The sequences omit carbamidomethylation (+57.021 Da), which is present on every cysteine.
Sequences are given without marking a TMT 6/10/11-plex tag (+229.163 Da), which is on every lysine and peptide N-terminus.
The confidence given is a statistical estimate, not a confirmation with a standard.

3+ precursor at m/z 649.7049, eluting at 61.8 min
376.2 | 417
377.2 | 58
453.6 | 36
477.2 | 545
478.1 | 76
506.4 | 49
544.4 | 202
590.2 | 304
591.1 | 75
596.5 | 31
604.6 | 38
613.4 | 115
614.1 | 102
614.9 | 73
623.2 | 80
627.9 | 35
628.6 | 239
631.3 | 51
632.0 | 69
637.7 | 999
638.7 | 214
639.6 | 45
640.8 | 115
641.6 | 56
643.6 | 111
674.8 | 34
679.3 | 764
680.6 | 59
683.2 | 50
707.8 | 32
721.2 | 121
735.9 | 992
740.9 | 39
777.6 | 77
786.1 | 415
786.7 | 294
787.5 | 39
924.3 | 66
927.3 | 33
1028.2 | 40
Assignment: NLSPPSVSSQMITK (confidence 99%)
Elemental formula: C79[13C]8H149N19[15N]2O26S
Theoretical neutral mass: 1946.0912 Da
Error: +0.8 ppm
Intensity explained: 61%
Cleavages seen: 6 of 13
Protein match: RING finger protein 214 (Rnf214, Q8BFU3)
Measured neutral mass: 1946.093 Da
Residues whose order the peaks leave open: N1-S3, P4-V7, S9-M11
Marked peaks: 376.2 is y1 | 377.2 is y1 M+1 | 477.2 is y2 | 478.1 is y2 M+1 | 506.4 is b8++ | 544.4 is b3 | 590.2 is y3 | 591.1 is y3 M+1 | 613.4 is a4 or b10++ | 623.2 is b4-H2O | 643.6 is p-H2O+++ | 679.3 is b11++ | 721.2 is y4 or b5-NH3 | 735.9 is b12++ | 786.1 is b13++ | 924.3 is b7

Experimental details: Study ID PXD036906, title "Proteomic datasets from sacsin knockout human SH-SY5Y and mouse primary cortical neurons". The sample was sourced from Mus musculus. Digested with trypsin. Fragment ions were generated by CID. Expect fragment mass errors of up to 0.5 m/z.